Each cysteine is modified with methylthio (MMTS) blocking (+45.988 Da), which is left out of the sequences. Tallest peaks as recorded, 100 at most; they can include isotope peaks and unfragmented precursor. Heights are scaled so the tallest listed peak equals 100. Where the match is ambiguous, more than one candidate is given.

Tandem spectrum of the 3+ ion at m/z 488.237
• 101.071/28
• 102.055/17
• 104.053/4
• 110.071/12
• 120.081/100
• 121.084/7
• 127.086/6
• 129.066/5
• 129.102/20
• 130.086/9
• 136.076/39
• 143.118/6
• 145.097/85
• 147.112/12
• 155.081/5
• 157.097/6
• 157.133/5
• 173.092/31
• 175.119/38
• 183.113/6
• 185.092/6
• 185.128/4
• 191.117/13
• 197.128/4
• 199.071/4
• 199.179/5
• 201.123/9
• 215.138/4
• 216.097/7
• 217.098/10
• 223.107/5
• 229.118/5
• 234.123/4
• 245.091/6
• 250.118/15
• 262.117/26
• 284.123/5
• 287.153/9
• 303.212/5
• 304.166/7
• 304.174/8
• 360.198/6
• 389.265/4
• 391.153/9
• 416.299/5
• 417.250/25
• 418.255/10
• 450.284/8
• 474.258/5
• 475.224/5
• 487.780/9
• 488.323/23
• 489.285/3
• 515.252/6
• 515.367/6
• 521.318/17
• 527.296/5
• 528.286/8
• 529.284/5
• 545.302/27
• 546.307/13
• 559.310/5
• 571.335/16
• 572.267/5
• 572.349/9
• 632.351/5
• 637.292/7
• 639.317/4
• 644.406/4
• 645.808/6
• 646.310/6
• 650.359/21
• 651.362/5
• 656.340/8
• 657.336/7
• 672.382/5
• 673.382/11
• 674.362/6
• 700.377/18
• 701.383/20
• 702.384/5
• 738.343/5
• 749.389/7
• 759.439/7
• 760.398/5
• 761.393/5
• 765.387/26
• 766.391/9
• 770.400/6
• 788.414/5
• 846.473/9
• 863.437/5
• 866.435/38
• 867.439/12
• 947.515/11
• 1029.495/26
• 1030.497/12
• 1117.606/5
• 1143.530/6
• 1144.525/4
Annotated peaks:
y(1): 147.112
y(2): 303.212
y(3): 450.284
y(4): 521.318
y(5): 650.359
y(6): 765.387
y(7): 866.435
y(8): 1029.495
y(8) 2+: 515.252
y(9): 1143.530
y(9) 2+: 572.267
y(10) 2+: 645.808
b(2): 173.092
y(1)-H2O: 129.102
y(1)-NH3: 130.086
y(5)-H2O: 632.351
y(10)-NH3 2+: 637.292
b(2)-H2O: 155.081
a(2): 145.097
FN-CO internal: 234.123
FN internal: 262.117
FR internal: 304.174
E immonium: 102.055
F immonium: 120.081
Y immonium: 136.076
F immonium isotope: 121.084
y(10) 2+ isotope: 646.310
y(5) isotope: 651.362
y(6) isotope: 766.391
y(7) isotope: 867.439
y(8) isotope: 1030.497
y(9) isotope: 1144.525
Peptide call: TAFNYTDEAFRK, firm, 99%
Molecular formula: C66H95N17O21 | Monoisotopic mass: 1461.6888 Da | Share of listed intensity explained: 50% | Bond coverage: 10 of 11 | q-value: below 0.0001 | Protein match: Probable ATP-dependent RNA helicase DHR1 (ECM16, Q04217) | Position in protein: 598-609 | Taxon: Saccharomyces cerevisiae | Observed mass: 1461.689 Da | Order not shown by the fragments: T1-A2

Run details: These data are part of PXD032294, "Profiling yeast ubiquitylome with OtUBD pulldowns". Source organism: Saccharomyces cerevisiae. The sample: material: whole cell lysate, affinity pulldown eluate; medium: YPD; time: mid-exponential phase. Peptides were generated by digestion with trypsin. The measurements were made on Q Exactive.